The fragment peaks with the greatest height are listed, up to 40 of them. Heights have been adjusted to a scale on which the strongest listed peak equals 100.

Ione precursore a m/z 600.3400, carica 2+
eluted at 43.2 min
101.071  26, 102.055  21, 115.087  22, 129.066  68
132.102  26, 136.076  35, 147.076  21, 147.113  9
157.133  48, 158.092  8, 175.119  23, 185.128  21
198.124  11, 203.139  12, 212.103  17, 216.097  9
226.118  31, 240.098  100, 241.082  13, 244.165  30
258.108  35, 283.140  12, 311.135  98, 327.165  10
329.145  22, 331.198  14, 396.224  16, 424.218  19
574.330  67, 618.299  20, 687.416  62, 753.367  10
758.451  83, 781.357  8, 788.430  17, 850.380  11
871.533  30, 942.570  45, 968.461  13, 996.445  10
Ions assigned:
240.098 → b2-H2O
311.135 → b3-H2O
758.451 → y7
574.330 → y5
687.416 → y6
157.133 → int. AL-CO
942.570 → y9
258.108 → b2
871.533 → y8
101.071 → immonium Q
175.119 → y1
329.145 → b3
102.055 → a1
185.128 → int. AL
424.218 → b4-H2O
241.082 → b2-NH3
158.092 → y1-NH3
Proposed sequence: EQALALGTQLR
Reliability: confident
Close rivals: n/a
PTMs: none; Chemical formula: C51H90N16O17; Calculated monoisotopic mass: 1198.6670 Da; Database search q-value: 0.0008; Measured neutral mass: 1198.665 Da; Stretches of unproven order: E1-Q2, G7-L10

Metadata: The sample was sourced from Synechococcus elongatus PCC 7942 = FACHB-805. Experimental condition: strain: PCC 7942; material: isolated thylakoid membranes; genotype: wild type; medium: BG11; treatment: growth light (40 µmol photons m-2 s-1); time: 14 days. The proteins had been digested by trypsin. Instrument used: Q Exactive.